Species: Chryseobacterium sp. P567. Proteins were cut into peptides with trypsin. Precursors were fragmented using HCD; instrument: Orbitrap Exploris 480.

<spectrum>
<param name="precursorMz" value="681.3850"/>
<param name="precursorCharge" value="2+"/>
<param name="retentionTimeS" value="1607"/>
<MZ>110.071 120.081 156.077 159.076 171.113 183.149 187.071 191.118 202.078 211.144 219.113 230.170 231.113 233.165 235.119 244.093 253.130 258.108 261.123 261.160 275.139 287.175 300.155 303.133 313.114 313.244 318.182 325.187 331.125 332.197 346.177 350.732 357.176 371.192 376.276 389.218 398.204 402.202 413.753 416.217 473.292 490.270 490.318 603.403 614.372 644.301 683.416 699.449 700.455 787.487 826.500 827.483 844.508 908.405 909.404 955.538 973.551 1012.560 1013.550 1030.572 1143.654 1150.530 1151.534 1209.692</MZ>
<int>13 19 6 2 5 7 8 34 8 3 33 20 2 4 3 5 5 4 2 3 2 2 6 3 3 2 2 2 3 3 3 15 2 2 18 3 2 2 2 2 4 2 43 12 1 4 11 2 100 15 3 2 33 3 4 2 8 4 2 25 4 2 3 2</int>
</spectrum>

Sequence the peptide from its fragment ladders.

With a charge of 2+, the precursor at m/z 681.3850 amounts to 1360.755 Da as a neutral molecule.

The y ladder begins at 19.018 (water plus a proton) and is read from the C-terminus:
y1 376.276: +357.258 = K(+229.16)
y2 490.318: +114.042 = N
y3 603.403: +113.085 = L/I
y4 700.455: +97.052 = P
y5 787.487: +87.032 = S
y6 844.508: +57.021 = G
y7 973.551: +129.043 = E
y8 1030.572: +57.021 = G
y9 1143.654: +113.082 = L/I
Interval from the last y ion to the full peptide (MH+): 218.11 = a gap that may be A + F (this step gives no order)

b series read N-terminus first; origin at a proton (1.007):
b2 219.113: +218.106 = a gap that may be A + F (this step gives no order)
b3 332.197: +113.084 = L/I
b4 389.218: +57.021 = G

Combined: [218.106]LGEGSPLNK[TMT6plex]. These steps give only the mass of each gap. I and L are not distinguished.

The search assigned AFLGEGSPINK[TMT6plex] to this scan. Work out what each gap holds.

218.106 = AF (calculated 218.106)
Whole peptide: calculated 1360.755 Da, measured 1360.755.

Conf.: almost certain, 99%
Peak assignments:
- y(1), 376.28
- y(2), 490.32
- y(3), 603.40
- y(4), 700.46
- y(5), 787.49
- y(6), 844.51
- y(7), 973.55
- y(8), 1030.57
- y(9), 1143.65
- b(2), 219.11
- b(3), 332.20
- b(4), 389.22
- y(2)-NH3, 473.29
- y(6)-H2O, 826.50
- y(6)-NH3, 827.48
- y(6)-H2O 2+, 413.75
- y(7)-H2O, 955.54
- y(8)-H2O, 1012.56
- y(8)-NH3, 1013.55
- b(7)-H2O, 644.30
- a(2), 191.12
- int. GE-CO, 159.08
- int. LG, 171.11
- int. PI-CO, 183.15
- int. GE, 187.07
- int. PI, 211.14
- int. FL-CO, 233.17
- int. GEG, 244.09
- int. FL, 261.16
- int. LGE, 300.16
- int. FLG, 318.18
- int. PIN, 325.19
- int. GEGS, 331.13
- int. LGEG, 357.18
- immonium F, 120.08
- cleaved tag, 230.17